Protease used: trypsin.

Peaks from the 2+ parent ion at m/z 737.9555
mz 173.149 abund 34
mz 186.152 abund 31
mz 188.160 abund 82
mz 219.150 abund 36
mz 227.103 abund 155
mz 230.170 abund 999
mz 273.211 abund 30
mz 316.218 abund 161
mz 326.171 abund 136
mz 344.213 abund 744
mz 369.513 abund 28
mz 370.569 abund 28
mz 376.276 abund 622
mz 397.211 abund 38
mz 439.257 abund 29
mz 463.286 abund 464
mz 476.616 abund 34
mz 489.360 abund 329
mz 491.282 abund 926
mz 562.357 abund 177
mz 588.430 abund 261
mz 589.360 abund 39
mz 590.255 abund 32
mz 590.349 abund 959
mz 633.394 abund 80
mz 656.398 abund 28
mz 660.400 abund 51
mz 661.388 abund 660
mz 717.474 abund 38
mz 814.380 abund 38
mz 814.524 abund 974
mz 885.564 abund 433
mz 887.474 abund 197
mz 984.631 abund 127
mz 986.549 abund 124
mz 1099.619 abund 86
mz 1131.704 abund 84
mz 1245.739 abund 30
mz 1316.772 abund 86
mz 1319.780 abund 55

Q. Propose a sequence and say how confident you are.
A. (+229.16)-NFVAPEVLK(+229.16), almost certain

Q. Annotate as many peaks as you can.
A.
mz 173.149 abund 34 unknown
mz 186.152 abund 31 unknown
mz 188.160 abund 82 unknown
mz 219.150 abund 36 unknown
mz 227.103 abund 155 internal PE
mz 230.170 abund 999 tag ion
mz 273.211 abund 30 unknown
mz 316.218 abund 161 a1
mz 326.171 abund 136 internal PEV
mz 344.213 abund 744 b1
mz 369.513 abund 28 unknown
mz 370.569 abund 28 unknown
mz 376.276 abund 622 y1
mz 397.211 abund 38 internal VAPE
mz 439.257 abund 29 internal PEVL
mz 463.286 abund 464 a2
mz 476.616 abund 34 unknown
mz 489.360 abund 329 y2
mz 491.282 abund 926 b2
mz 562.357 abund 177 a3
mz 588.430 abund 261 y3
mz 589.360 abund 39 unknown
mz 590.255 abund 32 unknown
mz 590.349 abund 959 b3
mz 633.394 abund 80 a4
mz 656.398 abund 28 unknown
mz 660.400 abund 51 unknown
mz 661.388 abund 660 b4
mz 717.474 abund 38 y4
mz 814.380 abund 38 unknown
mz 814.524 abund 974 y5
mz 885.564 abund 433 y6
mz 887.474 abund 197 b6
mz 984.631 abund 127 y7
mz 986.549 abund 124 b7
mz 1099.619 abund 86 unknown
mz 1131.704 abund 84 y8
mz 1245.739 abund 30 unknown
mz 1316.772 abund 86 unknown
mz 1319.780 abund 55 unknown

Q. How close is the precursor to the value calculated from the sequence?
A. The theoretical m/z is 737.9553, which gives an error of +0.2 ppm.

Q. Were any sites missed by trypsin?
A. Missed cleavages: none.

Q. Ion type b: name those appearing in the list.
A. b1, b2, b3, b4, b6 and b7.